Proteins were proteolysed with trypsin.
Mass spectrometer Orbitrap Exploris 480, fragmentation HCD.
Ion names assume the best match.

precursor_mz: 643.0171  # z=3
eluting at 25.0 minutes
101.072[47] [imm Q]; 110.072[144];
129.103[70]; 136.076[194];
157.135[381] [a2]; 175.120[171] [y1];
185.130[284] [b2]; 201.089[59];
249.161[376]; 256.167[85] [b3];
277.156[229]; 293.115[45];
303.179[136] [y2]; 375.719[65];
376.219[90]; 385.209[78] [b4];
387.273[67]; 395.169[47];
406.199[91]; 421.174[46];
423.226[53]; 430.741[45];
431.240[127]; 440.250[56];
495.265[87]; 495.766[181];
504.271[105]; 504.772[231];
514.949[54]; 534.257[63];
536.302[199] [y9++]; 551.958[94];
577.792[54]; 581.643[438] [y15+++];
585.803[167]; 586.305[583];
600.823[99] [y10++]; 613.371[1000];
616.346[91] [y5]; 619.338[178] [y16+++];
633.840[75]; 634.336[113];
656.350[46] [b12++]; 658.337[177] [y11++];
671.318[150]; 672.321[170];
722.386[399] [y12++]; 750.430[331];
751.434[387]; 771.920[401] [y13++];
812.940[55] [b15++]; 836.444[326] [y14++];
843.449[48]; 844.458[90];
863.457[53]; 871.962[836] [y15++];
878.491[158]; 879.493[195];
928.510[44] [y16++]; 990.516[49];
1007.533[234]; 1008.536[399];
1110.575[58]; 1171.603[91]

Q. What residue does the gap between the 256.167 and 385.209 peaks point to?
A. The step is 129.042; glutamate (E) has residue mass 129.043 and matches it.

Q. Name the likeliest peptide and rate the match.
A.
1) ALAEVKDEIRADLAEQR (0.99)